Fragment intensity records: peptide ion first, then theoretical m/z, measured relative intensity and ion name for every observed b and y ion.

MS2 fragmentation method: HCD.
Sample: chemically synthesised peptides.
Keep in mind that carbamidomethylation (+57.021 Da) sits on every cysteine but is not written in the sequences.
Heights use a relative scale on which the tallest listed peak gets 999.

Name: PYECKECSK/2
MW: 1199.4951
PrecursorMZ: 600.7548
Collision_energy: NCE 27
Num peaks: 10
147.11 295 y1
234.14 116 y2
261.12 473 b2
390.17 240 b3
470.70 133 y7++
552.23 559 y8++
811.34 418 y6
940.39 999 y7
1054.40 111 b8
1103.45 423 y8

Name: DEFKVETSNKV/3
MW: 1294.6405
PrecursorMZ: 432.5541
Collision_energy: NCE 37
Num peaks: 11
118.09 410 y1
245.08 971 b2
246.18 999 y2
360.22 424 y3
392.15 74 b3
447.26 630 y4
452.76 94 y8++
548.30 554 y5
619.31 163 b5
677.35 533 y6
776.41 391 y7

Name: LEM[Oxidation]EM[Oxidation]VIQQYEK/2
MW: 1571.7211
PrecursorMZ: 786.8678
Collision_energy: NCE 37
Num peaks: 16
147.11 751 y1
243.13 828 b2
276.16 458 y2
390.17 365 b3
439.22 950 y3
519.21 187 b4
527.77 16 y8++
567.28 573 y4
592.29 19 y9++
666.25 134 b5
695.34 739 y5
765.32 137 b6
808.42 999 y6
907.49 447 y7
1054.52 149 y8
1183.57 81 y9

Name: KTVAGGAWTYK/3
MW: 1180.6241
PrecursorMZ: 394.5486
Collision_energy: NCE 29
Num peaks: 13
147.11 999 y1
299.16 79 y4++
310.18 467 y2
329.22 182 b3
400.26 148 b4
411.22 777 y3
457.28 211 b5
514.30 647 b6
585.34 450 b7
597.30 667 y4
668.34 157 y5
725.36 110 y6
782.38 183 y7

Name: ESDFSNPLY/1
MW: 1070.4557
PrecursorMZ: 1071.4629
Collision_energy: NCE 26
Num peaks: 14
182.08 4 y1
217.08 5 b2
295.17 55 y2
332.11 75 b3
392.22 999 y3
479.18 84 b4
506.26 208 y4
566.21 55 b5
593.29 26 y5
680.25 256 b6
740.36 15 y6
777.30 68 b7
890.39 135 b8
942.42 2 y8

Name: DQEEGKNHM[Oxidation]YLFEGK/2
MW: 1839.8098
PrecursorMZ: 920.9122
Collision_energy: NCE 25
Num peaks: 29
147.11 27 y1
204.13 330 y2
244.09 282 b2
333.18 340 y3
373.14 144 b3
480.25 473 y4
502.18 114 b4
559.20 55 b5
593.33 202 y5
624.75 45 b10++
670.33 233 y11++
681.29 46 b11++
687.29 73 b6
734.85 260 y12++
754.83 117 b12++
756.39 118 y6
799.37 309 y13++
801.34 137 b7
819.35 594 b13++
847.86 272 b14++
863.40 999 y14++
938.40 150 b8
1040.49 128 y8
1085.43 90 b9
1154.53 172 y9
1248.49 56 b10
1339.65 62 y11
1361.58 101 b11
1508.65 39 b12

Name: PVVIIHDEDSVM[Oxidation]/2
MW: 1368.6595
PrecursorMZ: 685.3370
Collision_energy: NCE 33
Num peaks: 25
166.05 999 y1
197.13 393 b2
265.12 164 y2
296.20 283 b3
352.15 21 y3
387.73 12 b7++
409.28 199 b4
452.25 15 b8++
467.18 5 y4
509.76 78 b9++
522.36 73 b5
553.28 79 b10++
596.22 4 y5
659.42 84 b6
711.25 6 y6
774.45 60 b7
848.31 64 y7
903.49 39 b8
961.39 41 y8
1018.52 102 b9
1074.48 49 y9
1105.55 156 b10
1173.55 94 y10
1204.62 47 b11
1272.61 18 y11

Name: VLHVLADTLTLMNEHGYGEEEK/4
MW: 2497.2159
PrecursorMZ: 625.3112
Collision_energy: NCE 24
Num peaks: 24
147.11 31 y1
213.16 49 b2
276.16 32 y2
350.22 41 b3
374.72 31 b7++
425.25 73 b8++
474.71 24 y8++
479.21 28 y12+++
481.79 55 b9++
512.89 48 y13+++
532.31 117 b10++
562.37 36 b5
596.25 76 y10++
633.41 49 b6
661.77 445 y11++
718.31 370 y12++
748.44 56 b7
768.84 999 y13++
811.35 31 y7
825.38 122 y14++
849.48 228 b8
948.41 25 y8
962.57 37 b9
1077.45 25 y9

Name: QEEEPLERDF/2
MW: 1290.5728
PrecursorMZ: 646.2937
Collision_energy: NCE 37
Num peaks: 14
166.09 30 y1
258.11 72 b2
281.11 19 y2
387.15 40 b3
388.70 75 y6++
437.21 158 y3
506.24 20 b8++
563.75 80 b9++
566.26 180 y4
679.34 175 y5
776.39 999 y6
905.44 145 y7
1034.48 226 y8
1163.52 55 y9

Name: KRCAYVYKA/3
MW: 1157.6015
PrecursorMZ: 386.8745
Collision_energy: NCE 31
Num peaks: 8
218.15 999 y2
223.12 199 b3++
340.17 263 b5++
381.21 485 y3
389.71 203 b6++
516.27 181 b4
679.33 666 b5
778.40 543 b6